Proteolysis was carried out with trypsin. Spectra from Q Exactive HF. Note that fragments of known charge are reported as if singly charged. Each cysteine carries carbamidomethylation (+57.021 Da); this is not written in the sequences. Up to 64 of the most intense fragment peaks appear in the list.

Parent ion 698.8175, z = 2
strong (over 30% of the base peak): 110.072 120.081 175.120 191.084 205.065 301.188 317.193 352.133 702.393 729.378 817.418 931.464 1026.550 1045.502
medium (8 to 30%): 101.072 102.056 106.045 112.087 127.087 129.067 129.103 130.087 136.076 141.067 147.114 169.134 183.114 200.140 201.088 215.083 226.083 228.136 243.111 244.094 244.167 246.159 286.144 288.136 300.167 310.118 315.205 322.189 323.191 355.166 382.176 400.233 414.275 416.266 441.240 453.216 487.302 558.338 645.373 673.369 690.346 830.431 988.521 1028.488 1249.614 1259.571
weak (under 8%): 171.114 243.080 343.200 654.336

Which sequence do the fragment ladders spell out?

The precursor m/z of 698.8175 at charge 2+ translates to a neutral mass of 1395.620 Da.

In the y series, reading runs from the C-terminus and begins at water plus a proton (19.018):
y1 175.120: +156.102 = R
y2 246.159: +71.039 = A
y3 317.193: +71.034 = A
y4 416.266: +99.073 = V
y5 487.302: +71.036 = A
y6 558.338: +71.036 = A
y7 645.373: +87.035 = S
y8 702.393: +57.020 = G
y9 817.418: +115.025 = D
y10 931.464: +114.046 = N
y11 1045.502: +114.038 = N
What is left from the last y ion to MH+: 351.13 = an unread stretch

Starting from a proton (1.007), the b series reads from the N-terminus:
b2 205.065: +204.058 = a gap that may be G + M(+15.99) (this step gives no order)
b3 352.133: +147.068 = F

Together the steps give {204.058}FNNDGSAAVAAR, with each open stretch written as its mass.

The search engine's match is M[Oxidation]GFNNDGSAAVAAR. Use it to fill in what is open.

The gap of 204.058 is M[Oxidation]G, calculated 204.057.
The whole peptide comes to 1395.620 Da, against 1395.620 measured.

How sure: 0.99
Annotated peaks: 112.087: imm. R-NH3 | 120.081: imm. F | 141.067: b2-CH4SO | 171.114: internal AV | 175.120: y1 | 205.065: b2 | 246.159: y2 | 288.136: b3-CH4SO | 300.167: y3-NH3 | 317.193: y3 | 323.191: y7++ | 352.133: b3 | 416.266: y4 | 487.302: y5 | 558.338: y6 | 645.373: y7 | 702.393: y8 | 817.418: y9 | 931.464: y10 | 1028.488: y11-NH3 | 1045.502: y11 | 1249.614: y13